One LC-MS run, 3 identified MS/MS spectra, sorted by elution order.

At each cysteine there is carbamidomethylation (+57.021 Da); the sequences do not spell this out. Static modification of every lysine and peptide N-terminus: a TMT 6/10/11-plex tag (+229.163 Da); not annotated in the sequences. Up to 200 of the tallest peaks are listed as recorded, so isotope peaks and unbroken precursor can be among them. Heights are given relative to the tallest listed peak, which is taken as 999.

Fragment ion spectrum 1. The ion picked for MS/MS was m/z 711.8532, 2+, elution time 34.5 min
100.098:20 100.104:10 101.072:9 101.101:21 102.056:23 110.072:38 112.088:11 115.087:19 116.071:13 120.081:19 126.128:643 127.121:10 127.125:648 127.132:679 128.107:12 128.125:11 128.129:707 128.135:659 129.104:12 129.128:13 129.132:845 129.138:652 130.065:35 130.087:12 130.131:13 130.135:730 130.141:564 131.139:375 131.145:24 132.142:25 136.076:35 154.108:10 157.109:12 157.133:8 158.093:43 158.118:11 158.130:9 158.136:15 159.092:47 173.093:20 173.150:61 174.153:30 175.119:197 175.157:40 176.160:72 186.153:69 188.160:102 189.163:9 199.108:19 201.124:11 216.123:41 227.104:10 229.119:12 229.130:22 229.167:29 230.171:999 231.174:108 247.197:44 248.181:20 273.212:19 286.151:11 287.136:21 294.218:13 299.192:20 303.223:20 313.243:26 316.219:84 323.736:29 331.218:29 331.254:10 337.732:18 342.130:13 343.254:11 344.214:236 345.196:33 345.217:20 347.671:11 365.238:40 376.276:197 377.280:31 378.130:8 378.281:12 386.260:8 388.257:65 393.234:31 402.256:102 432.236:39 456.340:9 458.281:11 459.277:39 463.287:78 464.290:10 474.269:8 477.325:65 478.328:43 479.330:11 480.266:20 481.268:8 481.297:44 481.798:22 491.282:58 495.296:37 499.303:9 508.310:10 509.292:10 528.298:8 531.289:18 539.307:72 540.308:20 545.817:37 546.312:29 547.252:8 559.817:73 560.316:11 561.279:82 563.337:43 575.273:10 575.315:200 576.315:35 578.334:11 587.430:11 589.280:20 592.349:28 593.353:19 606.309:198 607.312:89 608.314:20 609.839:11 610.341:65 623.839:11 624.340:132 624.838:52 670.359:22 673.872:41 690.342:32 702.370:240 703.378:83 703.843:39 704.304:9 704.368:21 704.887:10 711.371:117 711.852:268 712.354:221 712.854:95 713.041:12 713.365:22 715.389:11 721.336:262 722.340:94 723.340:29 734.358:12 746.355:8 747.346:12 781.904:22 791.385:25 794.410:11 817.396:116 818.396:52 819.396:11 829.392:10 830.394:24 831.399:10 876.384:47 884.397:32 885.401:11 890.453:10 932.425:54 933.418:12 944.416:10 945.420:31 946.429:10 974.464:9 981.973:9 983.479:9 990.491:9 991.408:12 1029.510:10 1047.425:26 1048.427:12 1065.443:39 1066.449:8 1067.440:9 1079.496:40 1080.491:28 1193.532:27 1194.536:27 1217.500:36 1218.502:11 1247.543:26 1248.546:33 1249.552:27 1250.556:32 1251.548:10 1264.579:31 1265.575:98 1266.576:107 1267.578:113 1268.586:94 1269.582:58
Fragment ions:
- immonium F, 120.081
- reporter ion, 126.128
- reporter ion, 127.121
- reporter ion, 127.125
- reporter ion, 127.132
- reporter ion, 128.125
- reporter ion, 128.129
- reporter ion, 128.135
- reporter ion, 129.128
- reporter ion, 129.132
- reporter ion, 129.138
- reporter ion, 130.131
- reporter ion, 130.135
- reporter ion, 130.141
- reporter ion, 131.139
- reporter ion, 131.145
- reporter ion M+1, 132.142
- immonium Y, 136.076
- tag ion, 230.171
- tag ion M+1, 231.174
- a1, 316.219
- b1, 344.214
- b1 M+1, 345.217
- y1, 376.276
- y1 M+1, 377.280
- int. FDD, 378.130
- y1 M+2, 378.281
- a2, 463.287
- a2 M+1, 464.290
- b2, 491.282
- y2, 539.307
- y2 M+1, 540.308
- b3-NH3, 589.280
- b3, 606.309
- b3 M+1, 607.312
- b3 M+2, 608.314
- y3, 702.370
- y3 M+1, 703.378
- b4-NH3, 704.304
- p++, 711.852
- p++ M+1, 712.354
- p++ M+2, 712.854
- b4, 721.336
- b4 M+1, 722.340
- b4 M+2, 723.340
- y4, 817.396
- y4 M+1, 818.396
- y4 M+2, 819.396
- b5, 884.397
- b5 M+1, 885.401
- y5, 932.425
- b6, 1047.425
- b6 M+1, 1048.427
- y6, 1079.496
- y6 M+1, 1080.491
Peptide matches: {"NFDDYM[Dioxidation]K": "very likely"}
Calculated mass: 1421.6903 Da | Residues the ladder does not order: none

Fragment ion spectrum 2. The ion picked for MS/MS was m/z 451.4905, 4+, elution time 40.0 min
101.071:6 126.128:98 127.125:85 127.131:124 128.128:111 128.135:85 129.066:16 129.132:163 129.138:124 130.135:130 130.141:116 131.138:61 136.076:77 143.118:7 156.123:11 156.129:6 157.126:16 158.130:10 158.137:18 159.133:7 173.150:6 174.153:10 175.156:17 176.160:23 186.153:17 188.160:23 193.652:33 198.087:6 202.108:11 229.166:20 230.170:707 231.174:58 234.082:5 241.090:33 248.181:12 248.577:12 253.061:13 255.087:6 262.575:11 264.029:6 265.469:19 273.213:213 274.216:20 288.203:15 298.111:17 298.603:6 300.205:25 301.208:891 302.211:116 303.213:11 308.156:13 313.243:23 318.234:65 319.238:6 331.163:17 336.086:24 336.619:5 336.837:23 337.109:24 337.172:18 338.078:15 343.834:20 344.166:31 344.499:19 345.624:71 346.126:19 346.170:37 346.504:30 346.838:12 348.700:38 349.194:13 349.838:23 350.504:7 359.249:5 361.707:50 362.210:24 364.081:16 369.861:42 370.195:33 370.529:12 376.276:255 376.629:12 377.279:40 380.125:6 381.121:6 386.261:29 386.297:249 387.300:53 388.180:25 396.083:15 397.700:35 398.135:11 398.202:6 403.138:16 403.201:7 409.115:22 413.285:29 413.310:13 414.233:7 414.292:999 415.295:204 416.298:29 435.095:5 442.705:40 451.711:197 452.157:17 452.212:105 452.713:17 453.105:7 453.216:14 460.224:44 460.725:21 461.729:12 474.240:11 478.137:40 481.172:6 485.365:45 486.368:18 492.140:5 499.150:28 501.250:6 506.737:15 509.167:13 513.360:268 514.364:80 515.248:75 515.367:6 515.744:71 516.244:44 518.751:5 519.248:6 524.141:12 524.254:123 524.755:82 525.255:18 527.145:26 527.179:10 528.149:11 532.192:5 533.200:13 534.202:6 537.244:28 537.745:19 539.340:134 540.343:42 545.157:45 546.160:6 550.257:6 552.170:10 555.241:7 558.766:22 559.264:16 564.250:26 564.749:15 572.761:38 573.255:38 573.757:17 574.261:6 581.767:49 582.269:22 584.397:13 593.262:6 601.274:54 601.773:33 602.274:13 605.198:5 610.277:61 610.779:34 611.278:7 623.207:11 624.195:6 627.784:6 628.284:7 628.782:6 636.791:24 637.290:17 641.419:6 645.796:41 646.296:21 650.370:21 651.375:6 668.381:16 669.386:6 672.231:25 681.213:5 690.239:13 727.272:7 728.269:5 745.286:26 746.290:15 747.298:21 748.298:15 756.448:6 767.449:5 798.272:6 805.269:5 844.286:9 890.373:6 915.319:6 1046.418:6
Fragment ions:
- immonium Q, 101.071
- reporter ion, 126.128
- reporter ion, 127.125
- reporter ion, 127.131
- reporter ion, 128.128
- reporter ion, 128.135
- int. AG, 129.066
- reporter ion, 129.132
- reporter ion, 129.138
- reporter ion, 130.135
- reporter ion, 130.141
- reporter ion, 131.138
- immonium Y, 136.076
- tag ion, 230.170
- tag ion M+1, 231.174
- a1, 273.213
- a1 M+1, 274.216
- b1, 301.208
- b1 M+1, 302.211
- b1 M+2, 303.213
- y1-NH3, 359.249
- y1, 376.276
- y1 M+1, 377.279
- a2, 386.297
- a2 M+1, 387.300
- y4++, 403.201
- b2, 414.292
- b2 M+1, 415.295
- b2 M+2, 416.298
- y5++, 460.224
- y5++ M+1, 460.725
- a3, 485.365
- a3 M+1, 486.368
- int. QNVE[Cation:Ca], 509.167
- b3, 513.360
- b3 M+1, 514.364
- y6-H2O++, 515.248
- b3 M+2, 515.367
- y6++, 524.254
- y6++ M+1, 524.755
- y6++ M+2, 525.255
- y2, 539.340
- y2 M+1, 540.343
- y7-H2O++, 572.761
- y7-NH3++, 573.255
- y7-NH3++ M+1, 573.757
- y7-NH3++ M+2, 574.261
- y7++, 581.767
- y7++ M+1, 582.269
- b4, 584.397
- y8-H2O++, 601.274
- y8-H2O++ M+1, 601.773
- y8-H2O++ M+2, 602.274
- y8++, 610.277
- y8++ M+1, 610.779
- y8++ M+2, 611.278
- y9-H2O++, 636.791
- y9-H2O++ M+1, 637.290
- b5, 641.419
- y9++, 645.796
- y9++ M+1, 646.296
- b6, 756.448
Peptide matches: {"AIVAGDQNVEYK plus a calcium ion in place of two protons (+37.947 Da), site not determined": "very likely"}

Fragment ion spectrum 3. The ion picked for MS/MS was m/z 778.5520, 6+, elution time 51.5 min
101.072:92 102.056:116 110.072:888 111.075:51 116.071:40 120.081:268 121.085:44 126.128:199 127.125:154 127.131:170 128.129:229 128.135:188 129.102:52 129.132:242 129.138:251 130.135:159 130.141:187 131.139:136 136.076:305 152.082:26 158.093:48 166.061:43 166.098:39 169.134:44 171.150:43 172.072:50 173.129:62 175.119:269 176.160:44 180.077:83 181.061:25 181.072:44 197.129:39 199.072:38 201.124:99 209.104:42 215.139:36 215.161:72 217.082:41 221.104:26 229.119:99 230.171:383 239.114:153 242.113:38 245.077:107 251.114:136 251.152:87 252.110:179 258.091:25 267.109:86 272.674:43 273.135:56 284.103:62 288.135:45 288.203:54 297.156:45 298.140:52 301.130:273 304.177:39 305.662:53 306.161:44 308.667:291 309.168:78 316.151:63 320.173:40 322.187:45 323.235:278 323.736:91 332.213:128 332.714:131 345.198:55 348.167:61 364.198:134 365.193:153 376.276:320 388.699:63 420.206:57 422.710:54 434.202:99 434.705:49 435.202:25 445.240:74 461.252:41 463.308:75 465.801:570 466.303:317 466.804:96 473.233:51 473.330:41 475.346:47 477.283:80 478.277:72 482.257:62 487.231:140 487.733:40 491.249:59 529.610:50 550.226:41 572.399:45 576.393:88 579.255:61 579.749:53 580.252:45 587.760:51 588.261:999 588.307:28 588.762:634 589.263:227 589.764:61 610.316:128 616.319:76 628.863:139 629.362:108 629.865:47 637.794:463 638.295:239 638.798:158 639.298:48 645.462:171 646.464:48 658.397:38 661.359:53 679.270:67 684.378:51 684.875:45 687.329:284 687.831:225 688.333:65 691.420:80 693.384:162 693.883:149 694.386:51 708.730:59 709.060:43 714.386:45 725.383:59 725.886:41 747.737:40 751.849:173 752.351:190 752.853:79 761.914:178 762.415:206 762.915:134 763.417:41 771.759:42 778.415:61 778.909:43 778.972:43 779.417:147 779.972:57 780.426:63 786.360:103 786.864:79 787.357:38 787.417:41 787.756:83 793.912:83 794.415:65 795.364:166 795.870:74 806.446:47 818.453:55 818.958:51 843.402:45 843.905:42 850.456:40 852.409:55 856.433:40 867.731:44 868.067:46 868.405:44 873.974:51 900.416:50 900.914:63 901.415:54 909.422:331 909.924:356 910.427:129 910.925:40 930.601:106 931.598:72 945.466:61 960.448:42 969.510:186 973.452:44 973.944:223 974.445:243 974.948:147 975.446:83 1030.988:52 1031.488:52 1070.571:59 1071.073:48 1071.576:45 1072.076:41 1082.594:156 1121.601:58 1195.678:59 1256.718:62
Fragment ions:
- immonium Q, 101.072
- immonium E, 102.056
- immonium H, 110.072
- immonium H M+1, 111.075
- immonium F, 120.081
- immonium F M+1, 121.085
- reporter ion, 126.128
- reporter ion, 127.125
- reporter ion, 127.131
- reporter ion, 128.129
- reporter ion, 128.135
- reporter ion, 129.132
- reporter ion, 129.138
- reporter ion, 130.135
- reporter ion, 130.141
- reporter ion, 131.139
- immonium Y, 136.076
- y1-NH3, 158.093
- int. SL-CO, 173.129
- y1, 175.119
- int. ES-H2O, 199.072
- int. SL, 201.124
- int. ES, 217.082
- int. HT-H2O, 221.104
- int. VE, 229.119
- tag ion, 230.171
- int. HT, 239.114
- int. DE, 245.077
- b2++, 251.152
- int. HE, 267.109
- int. YH-CO, 273.135
- y2, 288.203
- int. VES-H2O, 298.140
- int. YH, 301.130
- b3++, 308.667
- b3++ M+1, 309.168
- int. VES, 316.151
- y3++, 323.235
- y3++ M+1, 323.736
- b5++, 422.710
- y6++, 465.801
- y6++ M+1, 466.303
- y6++ M+2, 466.804
- b6++, 487.231
- b6++ M+1, 487.733
- y11+++, 529.610
- b8-H2O++, 579.255
- b8-NH3++, 579.749
- b8-NH3++ M+1, 580.252
- b8++, 588.261
- b8++ M+1, 588.762
- b8++ M+2, 589.263
- b8++ M+3, 589.764
- b9++, 637.794
- b9++ M+1, 638.295
- b9++ M+2, 638.798
- b9++ M+3, 639.298
- y3, 645.462
- y3 M+1, 646.464
- b10++, 687.329
- b10++ M+1, 687.831
- b10++ M+2, 688.333
- y10-CH4SO++, 693.384
- y10-CH4SO++ M+1, 693.883
- y10-CH4SO++ M+2, 694.386
- y10++, 725.383
- y10++ M+1, 725.886
- b11++, 751.849
- b11++ M+1, 752.351
- b11++ M+2, 752.853
- y11-CH4SO++, 761.914
- y11-CH4SO++ M+1, 762.415
- y11-CH4SO++ M+2, 762.915
- y11-CH4SO++ M+3, 763.417
- b12-H2O++, 786.360
- b12-H2O++ M+1, 786.864
- y11++, 793.912
- y11++ M+1, 794.415
- b12++, 795.364
- b12++ M+1, 795.870
- y12-CH4SO++, 818.453
- y12-CH4SO++ M+1, 818.958
- b13-NH3++, 843.402
- b13-NH3++ M+1, 843.905
- y12++, 850.456
- b14-H2O++, 900.416
- b14-NH3++, 900.914
- b14-NH3++ M+1, 901.415
- b14++, 909.422
- b14++ M+1, 909.924
- b14++ M+2, 910.427
- b14++ M+3, 910.925
- y6, 930.601
- y6 M+1, 931.598
- a6, 945.466
- b6, 973.452
- b15++, 973.944
- b15++ M+1, 974.445
- b15++ M+2, 974.948
- b15++ M+3, 975.446
- y9-CH4SO, 1256.718
Peptide matches: {"RDDNNESDVVESLDEIYHTGTFAQIHEM[Oxidation]QDLGDKLR picked at isotope +2": "very likely"}
Calculated mass: 4663.2502 Da | Residues the ladder does not order: R1-D2, S7-D8, L13-D14, I16-Q24, E27-D30, L31-D33

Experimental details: Biological source: Mus musculus. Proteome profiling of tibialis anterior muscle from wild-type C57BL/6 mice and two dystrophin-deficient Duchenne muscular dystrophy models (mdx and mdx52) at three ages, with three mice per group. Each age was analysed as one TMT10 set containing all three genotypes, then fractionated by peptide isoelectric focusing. Sample details: strain: C57BL/6 background; material: tibialis anterior muscle; health: mixed: healthy and Duchenne muscular dystrophy models; multiplexed genotypes: wild type, mdx, mdx52 (3 mice each); fraction: IEF fraction 29. Digest: trypsin. Instrument: Q Exactive, HCD.